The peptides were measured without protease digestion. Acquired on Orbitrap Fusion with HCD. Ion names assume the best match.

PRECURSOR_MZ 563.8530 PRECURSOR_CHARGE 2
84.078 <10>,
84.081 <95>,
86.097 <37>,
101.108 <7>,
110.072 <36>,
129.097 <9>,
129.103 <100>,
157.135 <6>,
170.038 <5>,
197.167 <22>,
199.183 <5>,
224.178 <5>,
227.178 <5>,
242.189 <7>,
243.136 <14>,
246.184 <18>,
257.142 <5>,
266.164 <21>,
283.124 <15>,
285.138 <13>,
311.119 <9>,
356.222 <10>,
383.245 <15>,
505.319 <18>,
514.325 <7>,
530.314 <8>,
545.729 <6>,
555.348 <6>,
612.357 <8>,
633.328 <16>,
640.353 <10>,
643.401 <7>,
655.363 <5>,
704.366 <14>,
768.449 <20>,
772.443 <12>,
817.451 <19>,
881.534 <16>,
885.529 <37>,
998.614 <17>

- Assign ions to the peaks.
  - y2, 246.184
- y3, 383.245
- y4, 530.314
- y5, 643.401
- y6, 772.443
- y7, 885.529
- y8, 998.614
- b2, 242.189
- b7, 881.534
- b8^2+, 505.319
- b2-H2O, 224.178
- a1, 101.108
- precursor-NH3^2+, 555.348
- internal ILE, 356.222
- immonium K-NH3, 84.081
- immonium L/I, 86.097
- immonium H, 110.072

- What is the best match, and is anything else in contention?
  KILEIFHKV
Probability: 99%

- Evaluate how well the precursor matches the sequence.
  That is an error of +0.4 ppm, since the calculated m/z is 563.8528.

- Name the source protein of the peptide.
  EF-hand calcium-binding domain-containing protein 12 (EFCAB12, Q6NXP0), residues 200 to 208.